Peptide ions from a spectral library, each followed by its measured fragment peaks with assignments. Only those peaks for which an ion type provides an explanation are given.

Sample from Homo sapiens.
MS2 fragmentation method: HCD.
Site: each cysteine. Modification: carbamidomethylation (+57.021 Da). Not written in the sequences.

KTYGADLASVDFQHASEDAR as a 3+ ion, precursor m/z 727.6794
101.071 9 immonium Q
110.071 27 immonium H
120.081 24 immonium F
136.076 19 immonium Y
175.119 16 y1
212.139 6 b2-H2O
230.150 13 b2
244.093 13 int GAD
246.156 100 y2
300.155 6 int ADL
302.135 5 int SVD
322.140 23 int TYG
357.177 8 int GADL
361.183 7 y3
393.178 6 y7++
407.156 10 int YGAD
577.258 21 y5
636.301 7 b6
648.295 35 y6
749.384 6 b7
785.354 40 y7
820.422 9 b8
889.445 5 b9-H2O
1060.484 8 y9
1121.548 11 b11
1175.507 12 y10
1361.612 7 y12
Estimated confidence: 0.99

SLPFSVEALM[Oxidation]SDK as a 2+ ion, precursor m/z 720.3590
120.081 6 immonium F
129.102 8 y1-H2O
130.086 2 y1-NH3
147.113 4 y1
173.128 35 a2
201.123 10 b2
211.144 1 int LP
217.133 56 int PF-CO
235.106 2 int FS
245.128 38 int PF
262.138 2 y2
298.176 3 b3
314.148 9 int PFS-H2O
332.160 19 int PFS
349.172 8 y3
431.228 4 int PFSV
432.209 2 y4-CH4SO
478.196 2 y4-H2O
496.202 9 y4
532.276 2 b5
545.292 2 y5-CH4SO
560.270 7 int PFSVE
588.300 15 y11-CH4SO++
609.291 9 y5
611.294 22 y11-H2O++
616.332 5 y6-CH4SO
620.299 100 y11++
631.307 4 int PFSVEA
680.328 18 y6
745.374 11 y7-CH4SO
791.363 4 y7-H2O
809.369 34 y7
844.445 4 y8-CH4SO
908.438 22 y8
931.472 24 y9-CH4SO
977.464 3 y9-H2O
995.470 73 y9
1078.541 8 y10-CH4SO
1142.539 24 y10
1175.593 10 y11-CH4SO
1239.595 21 y11
Estimated confidence: 0.99

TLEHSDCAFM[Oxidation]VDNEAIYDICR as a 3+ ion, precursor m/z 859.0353
110.071 14 immonium H
120.080 47 immonium F
136.076 10 immonium Y
175.119 22 y1
187.144 18 a2
197.128 10 b2-H2O
215.139 13 b2
244.092 15 int NE
295.111 9 int FM[Oxidation]
315.131 11 int NEA
318.123 20 y2-NH3
335.149 15 y2
359.118 7 int DNE
448.232 46 y3
457.685 16 b8++
481.238 13 b4
563.260 43 y4
604.734 10 b10++
683.292 8 b6
726.322 100 y5
833.321 14 b14++
839.404 56 y6
843.322 20 b7
910.442 73 y7
914.364 58 b8
1039.471 18 y8
1043.415 10 b9-H2O
1061.433 55 b9
1153.526 37 y9
1208.447 19 b10
1268.549 31 y10
1367.624 21 y11
Estimated confidence: 0.99

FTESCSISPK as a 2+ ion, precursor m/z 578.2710
147.113 18 y1
221.128 52 a2
231.114 24 b2-H2O
244.165 28 y2
249.123 20 b2
331.198 31 y3
360.155 8 b3-H2O
495.735 8 y9-H2O++
531.312 12 y5
569.266 4 parent-H2O++
691.346 19 y6
778.373 59 y7
889.407 14 y8-H2O
907.419 100 y8
990.456 3 y9-H2O
1008.466 43 y9
Estimated confidence: 0.99

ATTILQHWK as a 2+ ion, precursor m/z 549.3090
110.072 22 immonium H
129.103 20 y1-H2O
130.086 18 y1-NH3
145.097 26 a2
147.113 18 y1
155.082 15 b2-H2O
159.092 15 immonium W
173.092 21 b2
187.144 43 int TI-CO
197.129 8 int TI-H2O
215.139 35 int TI
256.129 54 b3-H2O
266.125 7 int QH
274.141 7 b3
296.151 8 int HW-CO
324.147 21 int HW
333.192 37 y2
356.200 5 y5++
369.214 11 b4-H2O
379.209 22 int LQH
412.743 9 y6++
454.261 20 y7-H2O++
463.268 17 y7++
470.252 45 y3
492.291 7 int ILQH
513.794 8 y8++
580.299 12 y4-H2O
581.286 17 y4-NH3
598.312 21 y4
711.394 100 y5
824.477 40 y6
925.527 50 y7
Estimated confidence: 0.99

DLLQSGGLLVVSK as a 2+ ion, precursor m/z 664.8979
129.103 8 y1-H2O
130.087 4 y1-NH3
147.114 11 y1
201.124 100 a2
216.099 3 int QS
216.136 3 y2-H2O
229.120 91 b2
234.146 30 y2
242.151 23 int LQ
314.207 2 a3
315.168 4 int SGGL
324.193 2 b3-H2O
333.215 34 y3
341.219 4 int GGLL
342.204 19 b3
355.235 2 int LLQ
432.284 20 y4
485.293 17 y10-H2O++
539.284 10 b5-H2O
542.329 3 y11-NH3++
545.366 10 y5
715.475 7 y7
772.494 32 y8
859.528 74 y9
970.560 27 y10-NH3
987.591 29 y10
1100.675 8 y11
Estimated confidence: 0.99